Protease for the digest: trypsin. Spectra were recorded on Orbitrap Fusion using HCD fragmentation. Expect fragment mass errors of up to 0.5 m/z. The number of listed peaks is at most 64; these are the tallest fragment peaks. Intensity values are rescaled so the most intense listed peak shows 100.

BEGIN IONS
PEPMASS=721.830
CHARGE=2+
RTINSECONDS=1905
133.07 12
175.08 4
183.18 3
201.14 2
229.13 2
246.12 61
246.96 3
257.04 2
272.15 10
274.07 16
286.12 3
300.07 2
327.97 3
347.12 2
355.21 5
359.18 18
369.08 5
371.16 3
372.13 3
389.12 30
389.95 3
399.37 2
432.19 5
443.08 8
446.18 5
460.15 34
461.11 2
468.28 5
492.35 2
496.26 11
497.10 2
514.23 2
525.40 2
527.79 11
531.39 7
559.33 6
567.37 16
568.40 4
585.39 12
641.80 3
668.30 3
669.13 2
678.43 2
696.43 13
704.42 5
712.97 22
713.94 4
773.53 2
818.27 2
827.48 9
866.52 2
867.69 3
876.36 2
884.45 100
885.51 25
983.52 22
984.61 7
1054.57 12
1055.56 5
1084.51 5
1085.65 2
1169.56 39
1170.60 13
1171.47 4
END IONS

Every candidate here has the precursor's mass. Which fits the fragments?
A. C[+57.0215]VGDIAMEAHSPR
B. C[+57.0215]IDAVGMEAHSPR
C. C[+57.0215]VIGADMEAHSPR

Answer B: C[+57.0215]IDAVGMEAHSPR.

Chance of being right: 0.99
Peaks accounted for: 884.45 (y8), 246.12 (a2), 1169.56 (y11), 460.15 (b4), 389.12 (b3), 885.51 (y8 M+1), 712.97 (precursor-H2O²⁺), 983.52 (y9), 359.18 (y3), 567.37 (y5), 274.07 (b2), 696.43 (y6), 1170.60 (y11 M+1), 585.39 (y11²⁺), 1054.57 (y10), 133.07 (a1), 527.79 (y10²⁺), 496.26 (y4), 272.15 (y2), 827.48 (y7), 984.61 (y9 M+1), 559.33 (b5), 1084.51 (b10), 432.19 (a4), 1055.56 (y10 M+1), 1171.47 (b11), 568.40 (y5 M+1), 175.08 (y1), 389.95 (b3 M+1), 641.80 (y12²⁺), 371.16 (b3-H2O), 461.11 (b4 M+1), 497.10 (y4 M+1), 866.52 (y8-H2O), 876.36 (b8), 1085.65 (b10 M+1), 492.35 (y9²⁺), 678.43 (y6-H2O)